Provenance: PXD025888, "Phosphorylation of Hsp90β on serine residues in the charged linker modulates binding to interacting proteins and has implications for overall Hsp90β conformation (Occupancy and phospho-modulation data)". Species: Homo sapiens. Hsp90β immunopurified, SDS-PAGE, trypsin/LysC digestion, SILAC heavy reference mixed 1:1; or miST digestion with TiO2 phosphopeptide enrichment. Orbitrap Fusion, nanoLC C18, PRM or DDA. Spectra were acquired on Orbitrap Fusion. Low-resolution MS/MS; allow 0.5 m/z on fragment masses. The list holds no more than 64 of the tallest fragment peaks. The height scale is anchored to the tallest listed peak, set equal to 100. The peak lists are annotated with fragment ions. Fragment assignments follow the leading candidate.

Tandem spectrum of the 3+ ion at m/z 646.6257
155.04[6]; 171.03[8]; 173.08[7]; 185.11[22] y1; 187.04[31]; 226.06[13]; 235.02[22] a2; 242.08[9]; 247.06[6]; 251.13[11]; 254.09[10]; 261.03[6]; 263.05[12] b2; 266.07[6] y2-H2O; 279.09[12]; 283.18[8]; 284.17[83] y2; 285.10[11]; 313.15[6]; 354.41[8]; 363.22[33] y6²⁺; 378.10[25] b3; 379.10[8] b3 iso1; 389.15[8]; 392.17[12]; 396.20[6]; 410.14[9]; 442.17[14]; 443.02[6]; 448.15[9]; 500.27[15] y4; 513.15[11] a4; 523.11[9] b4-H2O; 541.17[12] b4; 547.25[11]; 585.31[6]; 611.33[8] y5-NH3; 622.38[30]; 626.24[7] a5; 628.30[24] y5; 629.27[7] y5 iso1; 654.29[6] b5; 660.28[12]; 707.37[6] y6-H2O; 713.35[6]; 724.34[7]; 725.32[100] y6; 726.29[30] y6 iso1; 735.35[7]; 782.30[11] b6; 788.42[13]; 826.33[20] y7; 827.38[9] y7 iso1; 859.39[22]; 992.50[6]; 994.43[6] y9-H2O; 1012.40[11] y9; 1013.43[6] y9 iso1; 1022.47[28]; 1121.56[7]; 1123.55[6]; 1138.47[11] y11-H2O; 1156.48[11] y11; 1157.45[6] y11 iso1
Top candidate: MMDYLQGSGETPQTDVR(+10), 0.99
Chemical formula: C73[13C]6H126N18[15N]4O30S2
Monoisotopic mass: 1936.8534 Da
Intensity explained: 59%
Backbone bonds with an ion: 12 of 16
Measured neutral mass: 1936.855 Da
Order not shown by the fragments: G7-S8, G9-E10, T14-D15